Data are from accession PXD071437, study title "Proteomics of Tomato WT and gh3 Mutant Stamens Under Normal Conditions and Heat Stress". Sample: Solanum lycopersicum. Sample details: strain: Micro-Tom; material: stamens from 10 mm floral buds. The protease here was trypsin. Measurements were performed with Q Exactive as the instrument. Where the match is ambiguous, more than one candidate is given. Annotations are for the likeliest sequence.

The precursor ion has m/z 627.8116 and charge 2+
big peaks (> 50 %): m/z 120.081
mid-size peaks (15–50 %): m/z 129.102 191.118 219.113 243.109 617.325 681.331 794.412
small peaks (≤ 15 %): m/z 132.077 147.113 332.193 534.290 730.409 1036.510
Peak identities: 147.113 is y1 +K; 332.193 is y3 +GQ; 534.290 is y5 +TT; 681.331 is y6 +M(+15.99); 794.412 is y7 +I; 1036.510 is y9 +NQ; 219.113 is b2 +FA; 129.102 is y1-H2O; 617.325 is y6-CH4SO; 730.409 is y7-CH4SO; 191.118 is a2; 243.109 is NQ internal; 120.081 is F immonium
Likeliest peptide: FANQIM(+15.99)TTGQK (prob. 0.99)
Mods: oxidation on M6; Calculated mass: 1253.6074 Da; Error: +1.0 ppm; Matched intensity: 98%; From protein: Vesicle-fusing ATPase (A0A3Q7FAZ1); Location: 85-95; Observed mass: 1253.609 Da; Order not fixed by the main ion series: F1-A2, N3-Q4, G9-Q10